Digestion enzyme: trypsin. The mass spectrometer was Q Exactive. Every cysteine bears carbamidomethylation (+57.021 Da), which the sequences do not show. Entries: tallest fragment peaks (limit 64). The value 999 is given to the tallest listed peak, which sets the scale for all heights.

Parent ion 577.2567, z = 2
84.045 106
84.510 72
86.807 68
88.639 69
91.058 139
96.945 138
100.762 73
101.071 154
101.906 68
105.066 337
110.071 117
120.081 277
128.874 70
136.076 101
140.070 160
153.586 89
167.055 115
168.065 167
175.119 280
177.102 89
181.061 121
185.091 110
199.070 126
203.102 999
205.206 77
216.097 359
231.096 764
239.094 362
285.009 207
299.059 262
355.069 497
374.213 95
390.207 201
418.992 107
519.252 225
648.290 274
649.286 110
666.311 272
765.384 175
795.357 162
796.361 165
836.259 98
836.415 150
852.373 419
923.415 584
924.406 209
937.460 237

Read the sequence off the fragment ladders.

At charge 2+, a precursor m/z of 577.2567 gives a neutral mass of 1152.499 Da.

From a start of water plus a proton (19.018), the y ions read from the C-terminal end:
y1 175.119: +156.101 = R
y3 390.207: +215.088 = a gap, perhaps N + T, or Q + S
y4 519.252: +129.045 = E
y5 648.290: +129.038 = E
y6 795.357: +147.067 = F
y7 852.373: +57.016 = G
y8 923.415: +71.042 = A
Gap between the last y ion and the whole peptide (MH+): 230.09 = a gap, perhaps E + T, or M + V

These singly charged ions give only part of the sequence: (230.09 Da)AGFEE(215.088 Da)R.

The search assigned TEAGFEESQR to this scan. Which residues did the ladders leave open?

230.09: TE, 230.090 by calculation
215.088: SQ, 215.091 by calculation
The whole peptide comes to 1152.505 Da, against 1152.499 measured.

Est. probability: 0.99
Fragment matches: 175.12 y1, 390.21 y3, 519.25 y4, 648.29 y5, 795.36 y6, 852.37 y7, 923.42 y8, 231.10 b2, 203.10 a2, 216.10 SQ internal, 84.05 imm. E-H2O, 101.07 imm. Q, 120.08 imm. F, 796.36 y6 M+1